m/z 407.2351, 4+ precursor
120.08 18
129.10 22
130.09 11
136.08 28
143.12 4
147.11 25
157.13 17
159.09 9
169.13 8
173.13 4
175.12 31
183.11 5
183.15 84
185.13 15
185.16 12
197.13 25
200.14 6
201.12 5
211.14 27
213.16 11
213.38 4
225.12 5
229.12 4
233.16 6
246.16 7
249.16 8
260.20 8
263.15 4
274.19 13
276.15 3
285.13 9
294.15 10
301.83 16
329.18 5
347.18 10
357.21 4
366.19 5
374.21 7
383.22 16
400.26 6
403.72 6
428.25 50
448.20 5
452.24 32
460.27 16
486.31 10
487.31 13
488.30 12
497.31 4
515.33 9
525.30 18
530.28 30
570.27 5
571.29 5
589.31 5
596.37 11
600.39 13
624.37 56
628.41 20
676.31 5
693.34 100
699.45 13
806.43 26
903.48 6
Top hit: KAEVPVVPIYFHAR
Estimated confidence: 99%
Other possibilities: nothing close
Calculated mass: 1624.9089 Da
Explained intensity: 68%
Bond coverage: 12 of 13
Residues the ladder does not order: K1-A2
Assignments:
120.08 18 imm F
129.10 22 unassigned
130.09 11 unassigned
136.08 28 imm Y
143.12 4 unassigned
147.11 25 unassigned
157.13 17 unassigned
159.09 9 unassigned
169.13 8 internal-VP-CO
173.13 4 unassigned
175.12 31 y1
183.11 5 b2-NH3
183.15 84 internal-PI-CO
185.13 15 unassigned
185.16 12 unassigned
197.13 25 internal-VP
200.14 6 b2
201.12 5 internal-EV-CO
211.14 27 internal-PI
213.16 11 unassigned
213.38 4 unassigned
225.12 5 unassigned
229.12 4 internal-EV
233.16 6 unassigned
246.16 7 y2
249.16 8 unassigned
260.20 8 unassigned
263.15 4 b5++
274.19 13 unassigned
276.15 3 unassigned
285.13 9 internal-FH
294.15 10 unassigned
301.83 16 y7+++
329.18 5 b3
347.18 10 y5++
357.21 4 unassigned
366.19 5 y3-NH3
374.21 7 internal-PIY
383.22 16 y3
400.26 6 a4
403.72 6 y6++
428.25 50 b4
448.20 5 internal-YFH
452.24 32 y7++
460.27 16 unassigned
486.31 10 unassigned
487.31 13 unassigned
488.30 12 unassigned
497.31 4 a5
515.33 9 unassigned
525.30 18 b5
530.28 30 y4
570.27 5 unassigned
571.29 5 unassigned
589.31 5 unassigned
596.37 11 a6
600.39 13 unassigned
624.37 56 b6
628.41 20 unassigned
676.31 5 y5-NH3
693.34 100 y5
699.45 13 unassigned
806.43 26 y6
903.48 6 y7

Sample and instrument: The biological material was derived from Maribacter sp. MAR_2009_72. Recorded for this sample: strain: MAR_2009_72 (DSM 29384); material: cells; medium: HaHa_100V with 0.3 g/L casamino acids; treatment: galactose; dose: 2 g/L; time: harvest at OD600 0.25. Digestion was done with trypsin. The peptide ions were fragmented by HCD; the mass spectrometer was Q Exactive HF.